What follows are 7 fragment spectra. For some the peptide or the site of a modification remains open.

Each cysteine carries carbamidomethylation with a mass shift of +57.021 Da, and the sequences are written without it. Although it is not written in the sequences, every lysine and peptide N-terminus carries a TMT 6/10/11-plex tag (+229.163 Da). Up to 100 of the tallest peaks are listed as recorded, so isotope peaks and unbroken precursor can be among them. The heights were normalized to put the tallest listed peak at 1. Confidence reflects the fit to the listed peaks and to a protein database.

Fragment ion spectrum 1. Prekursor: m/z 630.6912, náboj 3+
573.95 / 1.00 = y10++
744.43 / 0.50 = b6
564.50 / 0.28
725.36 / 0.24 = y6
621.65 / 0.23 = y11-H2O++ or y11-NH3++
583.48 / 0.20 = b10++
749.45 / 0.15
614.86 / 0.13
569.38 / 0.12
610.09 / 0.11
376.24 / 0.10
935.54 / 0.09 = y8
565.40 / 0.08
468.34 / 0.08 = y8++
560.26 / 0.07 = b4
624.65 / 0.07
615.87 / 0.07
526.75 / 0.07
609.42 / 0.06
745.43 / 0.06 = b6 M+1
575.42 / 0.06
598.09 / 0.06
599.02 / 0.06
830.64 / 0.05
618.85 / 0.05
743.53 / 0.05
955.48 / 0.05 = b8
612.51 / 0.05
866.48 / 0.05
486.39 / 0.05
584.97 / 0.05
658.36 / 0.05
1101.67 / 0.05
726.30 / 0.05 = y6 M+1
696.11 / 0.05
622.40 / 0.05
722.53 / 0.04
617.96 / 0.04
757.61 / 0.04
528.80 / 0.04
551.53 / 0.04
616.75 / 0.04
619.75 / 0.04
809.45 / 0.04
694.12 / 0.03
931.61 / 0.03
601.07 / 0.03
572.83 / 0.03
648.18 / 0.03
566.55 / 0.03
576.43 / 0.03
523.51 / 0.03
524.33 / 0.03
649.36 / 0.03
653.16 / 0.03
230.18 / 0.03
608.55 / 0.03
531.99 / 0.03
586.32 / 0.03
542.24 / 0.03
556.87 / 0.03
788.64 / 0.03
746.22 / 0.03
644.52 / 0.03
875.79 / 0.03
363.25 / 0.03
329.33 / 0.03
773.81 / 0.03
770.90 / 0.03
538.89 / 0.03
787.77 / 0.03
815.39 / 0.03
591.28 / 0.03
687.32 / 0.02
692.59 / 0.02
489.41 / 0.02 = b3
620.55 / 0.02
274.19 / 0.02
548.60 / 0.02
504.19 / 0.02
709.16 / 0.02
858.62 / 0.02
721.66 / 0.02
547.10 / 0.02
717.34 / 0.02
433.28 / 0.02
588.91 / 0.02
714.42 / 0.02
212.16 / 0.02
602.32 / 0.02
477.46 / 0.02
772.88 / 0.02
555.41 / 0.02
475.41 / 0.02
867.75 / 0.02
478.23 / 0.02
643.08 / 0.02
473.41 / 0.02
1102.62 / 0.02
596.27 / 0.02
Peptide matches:
* STAAALPNPIPNPEIR - 50%

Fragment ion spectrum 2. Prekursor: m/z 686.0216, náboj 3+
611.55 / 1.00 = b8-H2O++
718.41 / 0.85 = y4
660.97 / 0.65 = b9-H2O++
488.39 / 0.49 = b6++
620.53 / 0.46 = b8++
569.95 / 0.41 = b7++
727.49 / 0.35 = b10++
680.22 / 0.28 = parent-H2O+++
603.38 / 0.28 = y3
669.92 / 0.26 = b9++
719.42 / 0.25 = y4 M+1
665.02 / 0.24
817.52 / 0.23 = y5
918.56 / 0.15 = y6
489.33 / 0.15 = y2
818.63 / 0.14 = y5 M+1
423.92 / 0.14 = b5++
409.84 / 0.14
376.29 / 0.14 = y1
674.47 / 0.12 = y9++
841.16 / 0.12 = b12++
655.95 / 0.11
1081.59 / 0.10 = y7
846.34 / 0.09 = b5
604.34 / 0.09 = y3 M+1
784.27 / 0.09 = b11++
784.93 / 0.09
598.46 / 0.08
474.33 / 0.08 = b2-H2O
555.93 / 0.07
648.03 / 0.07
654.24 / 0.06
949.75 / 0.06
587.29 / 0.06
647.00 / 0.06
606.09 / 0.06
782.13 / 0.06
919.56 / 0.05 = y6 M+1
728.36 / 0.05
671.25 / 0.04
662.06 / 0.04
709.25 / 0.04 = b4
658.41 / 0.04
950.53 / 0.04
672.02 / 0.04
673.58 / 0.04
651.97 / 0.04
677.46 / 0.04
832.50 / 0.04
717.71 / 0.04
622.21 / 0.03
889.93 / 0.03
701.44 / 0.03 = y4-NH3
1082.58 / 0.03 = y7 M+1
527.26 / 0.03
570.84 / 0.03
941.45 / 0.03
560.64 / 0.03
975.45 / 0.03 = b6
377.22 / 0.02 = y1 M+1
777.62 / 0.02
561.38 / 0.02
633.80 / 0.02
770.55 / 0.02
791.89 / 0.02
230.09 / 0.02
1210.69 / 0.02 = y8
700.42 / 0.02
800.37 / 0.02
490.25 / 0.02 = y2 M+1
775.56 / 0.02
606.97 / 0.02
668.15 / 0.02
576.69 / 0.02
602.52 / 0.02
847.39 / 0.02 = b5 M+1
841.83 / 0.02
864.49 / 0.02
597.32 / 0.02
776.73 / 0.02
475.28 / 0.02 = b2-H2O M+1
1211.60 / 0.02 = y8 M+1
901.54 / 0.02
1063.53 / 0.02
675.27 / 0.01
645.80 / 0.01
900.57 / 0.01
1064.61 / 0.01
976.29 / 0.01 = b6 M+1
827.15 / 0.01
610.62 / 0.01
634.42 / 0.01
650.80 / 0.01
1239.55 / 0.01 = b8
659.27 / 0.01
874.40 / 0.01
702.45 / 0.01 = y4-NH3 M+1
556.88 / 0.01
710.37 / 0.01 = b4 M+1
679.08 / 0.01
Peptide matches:
* VYCGHEYTVN[Deamidated]NLK - 65%
* VYCGHEYTVNN[Deamidated]LK - 35%
The doubt is over which residue is modified.

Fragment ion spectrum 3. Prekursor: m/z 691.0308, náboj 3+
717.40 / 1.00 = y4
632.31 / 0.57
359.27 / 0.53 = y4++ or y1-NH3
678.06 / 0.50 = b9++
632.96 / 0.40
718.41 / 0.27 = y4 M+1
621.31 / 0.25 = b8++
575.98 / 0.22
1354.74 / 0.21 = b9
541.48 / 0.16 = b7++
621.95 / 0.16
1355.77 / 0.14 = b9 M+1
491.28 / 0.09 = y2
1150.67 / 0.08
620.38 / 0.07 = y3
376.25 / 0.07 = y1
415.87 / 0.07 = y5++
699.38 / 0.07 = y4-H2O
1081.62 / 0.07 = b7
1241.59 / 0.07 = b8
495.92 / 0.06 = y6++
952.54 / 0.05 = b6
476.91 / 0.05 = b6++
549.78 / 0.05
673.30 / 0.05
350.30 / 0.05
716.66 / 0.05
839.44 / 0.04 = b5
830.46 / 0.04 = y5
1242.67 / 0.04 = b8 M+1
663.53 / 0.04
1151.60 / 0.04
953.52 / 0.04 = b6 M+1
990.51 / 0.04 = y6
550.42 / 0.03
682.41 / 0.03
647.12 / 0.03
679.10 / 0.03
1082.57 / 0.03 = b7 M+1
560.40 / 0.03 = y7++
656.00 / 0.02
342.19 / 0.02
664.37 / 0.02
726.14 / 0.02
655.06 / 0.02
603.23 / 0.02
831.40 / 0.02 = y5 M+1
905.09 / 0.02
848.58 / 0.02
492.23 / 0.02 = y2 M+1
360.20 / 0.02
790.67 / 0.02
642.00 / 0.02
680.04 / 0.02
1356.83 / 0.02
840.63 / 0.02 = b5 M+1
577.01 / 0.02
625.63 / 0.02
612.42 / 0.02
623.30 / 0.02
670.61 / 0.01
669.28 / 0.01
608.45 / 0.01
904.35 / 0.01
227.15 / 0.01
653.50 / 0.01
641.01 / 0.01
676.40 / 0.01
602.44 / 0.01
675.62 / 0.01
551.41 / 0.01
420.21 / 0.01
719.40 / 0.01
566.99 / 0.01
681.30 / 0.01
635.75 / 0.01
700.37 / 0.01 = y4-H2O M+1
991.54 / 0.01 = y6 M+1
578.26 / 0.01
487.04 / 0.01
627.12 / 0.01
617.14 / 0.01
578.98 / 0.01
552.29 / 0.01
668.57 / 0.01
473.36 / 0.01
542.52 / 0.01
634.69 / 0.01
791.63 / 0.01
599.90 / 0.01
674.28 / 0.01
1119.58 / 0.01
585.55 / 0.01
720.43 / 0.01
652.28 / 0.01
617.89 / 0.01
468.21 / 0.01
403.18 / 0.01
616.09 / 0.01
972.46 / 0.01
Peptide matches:
* LYFDALECLPEDK - 99%
Formula: C89[13C]8H149N17[15N]2O28S
Calculated mass: 2070.0749 Da
Peptide ends: one end was not made by the enzyme

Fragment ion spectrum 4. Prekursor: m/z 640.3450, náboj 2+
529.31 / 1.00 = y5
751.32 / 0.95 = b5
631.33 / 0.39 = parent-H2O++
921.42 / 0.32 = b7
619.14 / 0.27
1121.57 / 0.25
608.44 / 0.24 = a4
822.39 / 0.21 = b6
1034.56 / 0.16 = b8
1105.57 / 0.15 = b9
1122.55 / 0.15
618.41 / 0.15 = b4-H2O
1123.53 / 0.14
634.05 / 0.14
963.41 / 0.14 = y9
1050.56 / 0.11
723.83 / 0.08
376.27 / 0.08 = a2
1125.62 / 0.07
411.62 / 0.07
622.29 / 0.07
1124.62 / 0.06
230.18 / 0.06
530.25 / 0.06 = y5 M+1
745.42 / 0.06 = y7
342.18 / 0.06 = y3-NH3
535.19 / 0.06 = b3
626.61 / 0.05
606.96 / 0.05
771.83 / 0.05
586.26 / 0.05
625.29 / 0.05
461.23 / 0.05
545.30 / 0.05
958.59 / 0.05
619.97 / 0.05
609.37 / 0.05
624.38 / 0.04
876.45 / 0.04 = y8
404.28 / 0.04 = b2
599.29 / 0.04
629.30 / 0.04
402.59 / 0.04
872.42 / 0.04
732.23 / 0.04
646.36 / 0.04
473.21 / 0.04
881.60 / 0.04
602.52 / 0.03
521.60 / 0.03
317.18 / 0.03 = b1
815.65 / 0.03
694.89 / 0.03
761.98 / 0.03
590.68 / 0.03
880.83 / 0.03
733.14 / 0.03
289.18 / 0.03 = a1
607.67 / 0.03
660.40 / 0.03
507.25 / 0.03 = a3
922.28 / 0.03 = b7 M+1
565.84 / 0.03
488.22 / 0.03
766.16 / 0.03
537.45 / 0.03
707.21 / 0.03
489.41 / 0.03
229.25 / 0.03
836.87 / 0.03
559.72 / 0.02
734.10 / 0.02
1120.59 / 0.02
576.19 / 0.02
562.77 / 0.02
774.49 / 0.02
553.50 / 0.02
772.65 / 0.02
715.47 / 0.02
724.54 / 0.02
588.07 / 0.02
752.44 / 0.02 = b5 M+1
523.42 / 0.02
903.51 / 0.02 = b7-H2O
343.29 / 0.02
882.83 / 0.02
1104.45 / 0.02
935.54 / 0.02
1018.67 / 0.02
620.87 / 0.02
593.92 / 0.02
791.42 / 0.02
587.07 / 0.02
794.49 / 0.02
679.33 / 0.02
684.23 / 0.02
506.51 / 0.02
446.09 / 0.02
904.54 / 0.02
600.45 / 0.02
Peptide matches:
* SSMTDAVLAR - 99%
Formula: C50[13C]4H95N14[15N]O18S
Calculated mass: 1278.6805 Da
Peptide ends: one end was not made by the enzyme

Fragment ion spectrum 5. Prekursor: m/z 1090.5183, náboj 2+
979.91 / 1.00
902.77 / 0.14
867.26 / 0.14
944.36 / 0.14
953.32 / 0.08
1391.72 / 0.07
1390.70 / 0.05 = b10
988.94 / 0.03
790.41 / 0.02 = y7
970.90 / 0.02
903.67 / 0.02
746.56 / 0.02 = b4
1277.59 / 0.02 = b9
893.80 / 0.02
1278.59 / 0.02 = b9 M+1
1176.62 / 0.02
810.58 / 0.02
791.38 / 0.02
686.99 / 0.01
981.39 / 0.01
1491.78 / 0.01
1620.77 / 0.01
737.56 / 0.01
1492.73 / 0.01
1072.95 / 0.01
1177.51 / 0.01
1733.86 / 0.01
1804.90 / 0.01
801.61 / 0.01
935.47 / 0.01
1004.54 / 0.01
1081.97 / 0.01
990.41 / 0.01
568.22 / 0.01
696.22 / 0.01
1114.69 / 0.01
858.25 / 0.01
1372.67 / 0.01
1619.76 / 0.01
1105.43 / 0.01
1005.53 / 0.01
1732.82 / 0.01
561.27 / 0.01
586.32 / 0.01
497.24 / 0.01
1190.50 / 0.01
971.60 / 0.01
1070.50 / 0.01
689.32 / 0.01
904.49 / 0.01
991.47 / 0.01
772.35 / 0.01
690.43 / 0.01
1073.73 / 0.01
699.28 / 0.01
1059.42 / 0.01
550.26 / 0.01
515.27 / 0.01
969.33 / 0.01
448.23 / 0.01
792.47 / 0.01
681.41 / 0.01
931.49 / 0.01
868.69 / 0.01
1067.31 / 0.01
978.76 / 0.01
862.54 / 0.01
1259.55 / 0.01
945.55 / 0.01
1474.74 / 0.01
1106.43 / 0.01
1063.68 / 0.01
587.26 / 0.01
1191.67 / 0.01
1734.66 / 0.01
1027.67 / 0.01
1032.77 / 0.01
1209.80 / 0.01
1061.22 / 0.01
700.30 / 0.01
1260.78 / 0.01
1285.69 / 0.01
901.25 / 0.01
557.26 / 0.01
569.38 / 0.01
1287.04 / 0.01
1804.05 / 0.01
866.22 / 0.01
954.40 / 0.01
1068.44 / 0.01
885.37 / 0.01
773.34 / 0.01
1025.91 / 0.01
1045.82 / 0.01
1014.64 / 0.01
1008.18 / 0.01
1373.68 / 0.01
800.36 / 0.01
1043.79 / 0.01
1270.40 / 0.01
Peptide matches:
* MQEQDEDATLTQLATAW - 90%
Formula: C90[13C]4H147N22[15N]O34S
Calculated mass: 2179.0306 Da
Peptide ends: one end was not made by the enzyme

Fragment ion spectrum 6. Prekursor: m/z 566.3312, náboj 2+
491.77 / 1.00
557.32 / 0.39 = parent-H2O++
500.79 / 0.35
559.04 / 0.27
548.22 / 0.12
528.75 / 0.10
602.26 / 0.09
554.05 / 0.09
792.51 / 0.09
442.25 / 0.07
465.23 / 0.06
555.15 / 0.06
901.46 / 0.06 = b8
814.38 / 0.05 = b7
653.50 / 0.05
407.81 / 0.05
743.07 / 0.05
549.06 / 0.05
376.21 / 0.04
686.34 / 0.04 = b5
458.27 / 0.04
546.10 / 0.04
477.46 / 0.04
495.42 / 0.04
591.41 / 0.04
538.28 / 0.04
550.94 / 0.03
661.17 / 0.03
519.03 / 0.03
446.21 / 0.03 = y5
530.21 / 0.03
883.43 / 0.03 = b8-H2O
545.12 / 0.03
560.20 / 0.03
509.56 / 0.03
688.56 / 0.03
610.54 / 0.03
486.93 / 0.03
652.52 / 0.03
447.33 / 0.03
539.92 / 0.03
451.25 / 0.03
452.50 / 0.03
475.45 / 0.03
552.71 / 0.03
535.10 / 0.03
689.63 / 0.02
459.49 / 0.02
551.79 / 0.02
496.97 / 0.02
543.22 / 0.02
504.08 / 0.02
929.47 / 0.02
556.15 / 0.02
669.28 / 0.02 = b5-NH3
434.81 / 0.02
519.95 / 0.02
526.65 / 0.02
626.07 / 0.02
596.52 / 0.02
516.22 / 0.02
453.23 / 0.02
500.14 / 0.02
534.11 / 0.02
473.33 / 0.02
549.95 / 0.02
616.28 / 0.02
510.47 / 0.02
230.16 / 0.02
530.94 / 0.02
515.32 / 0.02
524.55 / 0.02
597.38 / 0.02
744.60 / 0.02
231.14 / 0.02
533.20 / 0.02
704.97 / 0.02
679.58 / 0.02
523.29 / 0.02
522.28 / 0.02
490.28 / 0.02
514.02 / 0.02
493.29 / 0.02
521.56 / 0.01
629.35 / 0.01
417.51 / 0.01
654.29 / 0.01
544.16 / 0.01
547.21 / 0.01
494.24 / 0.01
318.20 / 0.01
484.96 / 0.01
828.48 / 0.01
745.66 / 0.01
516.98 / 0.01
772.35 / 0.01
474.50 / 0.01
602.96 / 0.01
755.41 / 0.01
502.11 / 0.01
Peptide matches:
* TGQGLGASVL - 99%
Formula: C46[13C]4H87N12[15N]O16
Calculated mass: 1130.6498 Da
Peptide ends: one end was not made by the enzyme

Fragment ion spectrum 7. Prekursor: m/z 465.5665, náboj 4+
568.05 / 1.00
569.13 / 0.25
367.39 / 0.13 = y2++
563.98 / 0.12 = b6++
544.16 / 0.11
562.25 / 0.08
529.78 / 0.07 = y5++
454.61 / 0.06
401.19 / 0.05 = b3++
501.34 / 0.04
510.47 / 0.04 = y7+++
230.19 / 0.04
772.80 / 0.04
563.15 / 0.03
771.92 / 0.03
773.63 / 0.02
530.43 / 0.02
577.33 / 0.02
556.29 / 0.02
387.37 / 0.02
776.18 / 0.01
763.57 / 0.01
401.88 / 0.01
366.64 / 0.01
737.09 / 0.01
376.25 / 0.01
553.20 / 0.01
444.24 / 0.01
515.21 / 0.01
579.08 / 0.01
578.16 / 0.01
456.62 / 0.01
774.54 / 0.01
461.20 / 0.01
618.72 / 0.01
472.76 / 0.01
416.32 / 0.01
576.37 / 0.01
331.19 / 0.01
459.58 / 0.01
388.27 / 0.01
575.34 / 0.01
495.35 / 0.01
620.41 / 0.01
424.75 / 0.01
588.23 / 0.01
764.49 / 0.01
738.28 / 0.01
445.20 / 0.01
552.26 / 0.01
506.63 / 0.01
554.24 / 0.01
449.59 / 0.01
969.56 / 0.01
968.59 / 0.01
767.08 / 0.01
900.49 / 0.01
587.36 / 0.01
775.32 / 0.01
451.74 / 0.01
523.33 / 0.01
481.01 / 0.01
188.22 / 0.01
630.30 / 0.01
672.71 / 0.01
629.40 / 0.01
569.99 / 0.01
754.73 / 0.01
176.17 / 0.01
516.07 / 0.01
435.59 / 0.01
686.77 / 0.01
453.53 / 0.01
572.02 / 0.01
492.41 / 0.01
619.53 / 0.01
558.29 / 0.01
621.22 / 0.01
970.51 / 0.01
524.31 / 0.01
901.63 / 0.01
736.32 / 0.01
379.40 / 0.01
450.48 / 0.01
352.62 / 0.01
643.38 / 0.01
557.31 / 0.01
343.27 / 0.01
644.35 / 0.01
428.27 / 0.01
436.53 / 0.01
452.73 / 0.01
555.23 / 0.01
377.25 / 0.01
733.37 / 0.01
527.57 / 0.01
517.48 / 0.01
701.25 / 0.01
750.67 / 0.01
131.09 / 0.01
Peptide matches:
* TIKPLDKK - 85%
Formula: C75[13C]16H159N15[15N]4O20
Calculated mass: 1858.2427 Da
Peptide ends: one end was not made by the enzyme

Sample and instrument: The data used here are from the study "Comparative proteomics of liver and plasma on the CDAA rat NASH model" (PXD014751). Sample source (organism): Rattus norvegicus. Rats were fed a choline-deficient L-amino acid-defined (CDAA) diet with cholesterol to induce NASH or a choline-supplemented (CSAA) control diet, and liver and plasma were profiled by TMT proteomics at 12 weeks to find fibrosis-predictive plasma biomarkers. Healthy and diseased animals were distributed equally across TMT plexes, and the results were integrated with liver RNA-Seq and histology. Proteolysis was carried out with trypsin. Mass spectrometer: Orbitrap Fusion Lumos. Fragmentation method: CID. Fragment masses are of low resolution, good to about 0.5 m/z.